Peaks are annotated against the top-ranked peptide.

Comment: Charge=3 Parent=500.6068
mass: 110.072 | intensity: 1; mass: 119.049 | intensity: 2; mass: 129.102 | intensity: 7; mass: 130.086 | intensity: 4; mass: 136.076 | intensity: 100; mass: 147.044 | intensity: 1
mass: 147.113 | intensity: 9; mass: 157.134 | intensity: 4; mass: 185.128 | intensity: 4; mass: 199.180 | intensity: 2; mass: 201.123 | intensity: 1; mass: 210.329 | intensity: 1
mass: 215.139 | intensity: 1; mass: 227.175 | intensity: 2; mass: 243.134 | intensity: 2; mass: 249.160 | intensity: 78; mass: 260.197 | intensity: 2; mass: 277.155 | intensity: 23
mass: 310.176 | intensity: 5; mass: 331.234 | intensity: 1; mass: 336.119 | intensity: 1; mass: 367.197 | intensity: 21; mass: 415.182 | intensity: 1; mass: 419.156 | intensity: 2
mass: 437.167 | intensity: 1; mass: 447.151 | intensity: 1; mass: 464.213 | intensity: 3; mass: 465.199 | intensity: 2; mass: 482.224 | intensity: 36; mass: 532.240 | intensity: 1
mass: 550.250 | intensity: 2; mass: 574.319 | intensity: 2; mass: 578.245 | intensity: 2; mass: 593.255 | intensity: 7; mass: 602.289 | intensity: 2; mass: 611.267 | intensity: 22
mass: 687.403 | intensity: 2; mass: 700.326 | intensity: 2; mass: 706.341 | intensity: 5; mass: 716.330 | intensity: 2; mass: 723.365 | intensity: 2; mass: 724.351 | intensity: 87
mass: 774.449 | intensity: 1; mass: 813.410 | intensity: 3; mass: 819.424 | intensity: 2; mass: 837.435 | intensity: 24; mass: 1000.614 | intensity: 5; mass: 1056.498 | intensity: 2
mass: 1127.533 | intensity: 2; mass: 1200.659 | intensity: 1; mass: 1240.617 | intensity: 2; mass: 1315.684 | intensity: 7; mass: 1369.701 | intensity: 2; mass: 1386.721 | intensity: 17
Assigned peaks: 129.102: y1-H2O, 130.086: y1-NH3, 147.113: y1, 157.134: a2, 185.128: b2, 260.197: y2, 331.234: y3, 574.319: y5, 687.403: y6, 813.410: b7, 1200.659: y10, 1240.617: b11, 1315.684: y11, 1369.701: y12-NH3, 1386.721: y12
Rank 1: LADRLEDLNEALK (confidence 90%)
PTMs: none
Formula: C64H110N18O23
Theoretical neutral mass: 1498.7991 Da
Intensity explained: 13%
Cleavages seen: 8 of 12
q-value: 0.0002
Taxon: Nitrososphaera viennensis
Measured neutral mass: 1498.799 Da
Stretches of unproven order: R4-D7, N9-E10

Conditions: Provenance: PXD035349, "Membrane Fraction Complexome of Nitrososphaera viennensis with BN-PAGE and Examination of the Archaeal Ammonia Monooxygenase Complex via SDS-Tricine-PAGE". The sample under study is from Nitrososphaera viennensis EN76. Sample details: strain: EN76; material: membrane fraction; medium: freshwater medium with ammonium chloride and pyruvate; setting: continuous bioreactor culture; extract: n-dodecyl-beta-D-maltoside solubilised membrane proteins, gel bands. The proteins were cleaved with trypsin. Instrument for these spectra: Q Exactive HF. Note that fragments of known charge are reported as if singly charged.